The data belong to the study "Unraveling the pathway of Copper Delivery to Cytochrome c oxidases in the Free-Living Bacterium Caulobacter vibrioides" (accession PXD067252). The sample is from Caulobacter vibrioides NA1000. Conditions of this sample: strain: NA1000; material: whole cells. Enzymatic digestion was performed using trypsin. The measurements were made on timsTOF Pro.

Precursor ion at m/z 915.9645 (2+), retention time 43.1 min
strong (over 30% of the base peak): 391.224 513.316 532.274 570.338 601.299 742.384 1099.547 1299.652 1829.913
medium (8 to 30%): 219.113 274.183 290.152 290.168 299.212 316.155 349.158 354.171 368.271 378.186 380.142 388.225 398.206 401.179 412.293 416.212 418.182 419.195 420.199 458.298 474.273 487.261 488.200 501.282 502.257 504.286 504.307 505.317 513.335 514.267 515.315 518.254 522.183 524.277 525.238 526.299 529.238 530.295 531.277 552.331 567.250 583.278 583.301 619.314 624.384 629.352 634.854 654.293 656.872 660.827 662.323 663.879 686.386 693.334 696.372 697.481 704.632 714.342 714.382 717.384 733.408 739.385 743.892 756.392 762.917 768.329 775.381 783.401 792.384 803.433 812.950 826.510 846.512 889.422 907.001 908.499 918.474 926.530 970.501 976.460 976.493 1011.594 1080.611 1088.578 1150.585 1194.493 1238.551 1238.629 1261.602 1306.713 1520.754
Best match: EAFALSIEDLGDGPAAVR (0.99)
Modified residues: none
Theoretical neutral mass: 1829.9159 Da
Bond coverage: 10 of 17
Peak annotations: 274.183 is y2, 513.316 is y5, 570.338 is y6, 742.384 is y8, 970.501 is y10, 1099.547 is y11, 1299.652 is y13, 419.195 is b4, 532.274 is b5, 619.314 is b6, 976.460 is b9, 1261.602 is b12, 401.179 is b4-H2O, 514.267 is b5-H2O, 601.299 is b6-H2O, 714.382 is b7-H2O, 504.286 is a5, 290.152 is int AFA
Probably co-isolated: KAIVTLAEGQSIDITTGL, charge 2, m/z 915.52; its peaks: 412.293 is b4, 504.307 is y5, 826.510 is b8, 1011.594 is b10